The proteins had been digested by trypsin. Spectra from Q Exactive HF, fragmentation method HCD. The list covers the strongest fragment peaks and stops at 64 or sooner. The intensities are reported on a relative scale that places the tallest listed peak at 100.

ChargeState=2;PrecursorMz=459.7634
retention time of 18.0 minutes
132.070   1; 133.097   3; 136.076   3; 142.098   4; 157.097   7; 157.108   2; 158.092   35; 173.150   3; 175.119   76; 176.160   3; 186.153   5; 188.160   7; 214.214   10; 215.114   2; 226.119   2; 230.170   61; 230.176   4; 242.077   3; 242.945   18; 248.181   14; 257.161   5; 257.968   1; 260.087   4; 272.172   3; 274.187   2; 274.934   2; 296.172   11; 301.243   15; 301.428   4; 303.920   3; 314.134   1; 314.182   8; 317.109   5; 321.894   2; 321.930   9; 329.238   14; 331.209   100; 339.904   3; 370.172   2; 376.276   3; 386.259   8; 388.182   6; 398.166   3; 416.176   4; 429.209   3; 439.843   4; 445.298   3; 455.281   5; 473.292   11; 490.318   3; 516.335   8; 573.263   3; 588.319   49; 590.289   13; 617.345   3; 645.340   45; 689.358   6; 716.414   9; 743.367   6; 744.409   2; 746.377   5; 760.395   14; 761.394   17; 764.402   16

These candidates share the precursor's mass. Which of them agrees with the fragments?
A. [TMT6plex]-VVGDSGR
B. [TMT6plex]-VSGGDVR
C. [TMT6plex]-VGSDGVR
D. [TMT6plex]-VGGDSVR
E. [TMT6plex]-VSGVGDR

The answer is C. How many b and y ions does each candidate match? 4 for A, 7 for B, 10 for C, 7 for D and 5 for E.

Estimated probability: 0.99
Annotation:
| m/z | ion |
|---|---|
| 175.119 | y1 |
| 274.187 | y2 |
| 331.209 | y3 |
| 590.289 | y6 |
| 329.238 | b1 |
| 386.259 | b2 |
| 473.292 | b3 |
| 588.319 | b4 |
| 645.340 | b5 |
| 744.409 | b6 |
| 157.108 | y1-18 |
| 158.092 | y1-17 |
| 257.161 | y2-17 |
| 314.182 | y3-17 |
| 429.209 | y4-17 |
| 573.263 | y6-17 |
| 455.281 | b3-18 |
| 301.243 | a1 |
| 445.298 | a3 |
| 617.345 | a5 |
| 716.414 | a6 |
| 157.097 | int. GV |
| 242.077 | int. GSD-18 |
| 260.087 | int. GSD |
| 317.109 | int. GSDG |
| 230.170 | tag ion |